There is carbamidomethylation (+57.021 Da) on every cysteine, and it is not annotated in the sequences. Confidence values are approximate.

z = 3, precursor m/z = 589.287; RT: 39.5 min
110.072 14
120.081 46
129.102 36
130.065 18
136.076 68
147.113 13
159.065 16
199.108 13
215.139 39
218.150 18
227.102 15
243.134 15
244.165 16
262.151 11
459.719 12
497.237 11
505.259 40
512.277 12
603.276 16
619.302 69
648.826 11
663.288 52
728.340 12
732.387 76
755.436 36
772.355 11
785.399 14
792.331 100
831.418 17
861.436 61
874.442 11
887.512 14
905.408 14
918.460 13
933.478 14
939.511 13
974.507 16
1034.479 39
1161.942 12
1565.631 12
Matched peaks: 147.113 -> y1, 218.150 -> y2, 505.259 -> y5, 619.302 -> y6, 732.387 -> y7, 861.436 -> y8, 974.507 -> y9, 663.288 -> b6, 792.331 -> b7, 905.408 -> b8, 129.102 -> y1-H2O, 215.139 -> EL-CO internal, 243.134 -> EL internal
Interpretation: KM[+15.9949]SGGWELELNGTEAK, very high, 99%
Modified residues: oxidation on M2
Calculated monoisotopic mass: 1764.8353 Da
Bonds covered: 8 of 15
Protein: Complement component 1 Q subcomponent-binding protein, mitochondrial (C1QBP, Q07021)
Position in protein: 104-119
Organism: Homo sapiens
Measured neutral mass: 1764.839 Da

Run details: Derived from Homo sapiens. Ion dissociation was performed by HCD.